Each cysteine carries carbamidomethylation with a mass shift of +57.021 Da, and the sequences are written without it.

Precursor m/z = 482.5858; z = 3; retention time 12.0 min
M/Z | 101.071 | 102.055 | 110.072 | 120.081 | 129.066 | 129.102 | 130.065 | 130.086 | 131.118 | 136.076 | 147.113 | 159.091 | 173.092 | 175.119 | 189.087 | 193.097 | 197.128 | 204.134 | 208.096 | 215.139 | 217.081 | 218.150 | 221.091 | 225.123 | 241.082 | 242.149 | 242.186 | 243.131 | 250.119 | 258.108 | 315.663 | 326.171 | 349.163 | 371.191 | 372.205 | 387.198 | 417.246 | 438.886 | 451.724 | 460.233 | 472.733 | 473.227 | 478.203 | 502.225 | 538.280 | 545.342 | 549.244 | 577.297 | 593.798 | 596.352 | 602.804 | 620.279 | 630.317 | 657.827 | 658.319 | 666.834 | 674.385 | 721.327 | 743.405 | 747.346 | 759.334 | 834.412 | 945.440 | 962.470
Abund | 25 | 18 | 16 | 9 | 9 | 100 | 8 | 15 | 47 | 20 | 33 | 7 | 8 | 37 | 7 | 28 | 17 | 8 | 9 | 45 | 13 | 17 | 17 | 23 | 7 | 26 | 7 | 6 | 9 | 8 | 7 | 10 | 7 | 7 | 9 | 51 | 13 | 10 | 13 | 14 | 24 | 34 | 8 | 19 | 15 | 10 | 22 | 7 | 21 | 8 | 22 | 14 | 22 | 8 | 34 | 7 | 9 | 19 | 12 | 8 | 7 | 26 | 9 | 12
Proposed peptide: LQEIQCEKAQAK
P(correct): 99%
Formula: C60H104N18O21S | Bonds covered: 10 of 11 | Protein's organism: Homo sapiens | Measured neutral mass: 1444.736 Da
Matched peaks: 129.102 y1-18 | 473.227 y8-17^2+ | 658.319 y11-17^2+ | 147.113 y1 | 834.412 y7 | 242.149 b2 | 101.071 immonium Q | 472.733 y8-18^2+ | 225.123 b2-17 | 602.804 y10^2+ | 593.798 y10-18^2+ | 102.055 immonium E | 218.150 y2 | 538.280 y9^2+ | 130.086 y1-17 | 417.246 y4 | 962.470 y8 | 545.342 y5 | 945.440 y8-17 | 674.385 y6 | 657.827 y11-18^2+ | 666.834 y11^2+ | 371.191 b3

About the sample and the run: The material is from Homo sapiens. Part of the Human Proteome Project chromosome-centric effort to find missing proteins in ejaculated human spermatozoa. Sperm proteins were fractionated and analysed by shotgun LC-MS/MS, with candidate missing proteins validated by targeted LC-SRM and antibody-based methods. Recorded for this sample: material: ejaculated spermatozoa. The spectra were recorded with HCD fragmentation.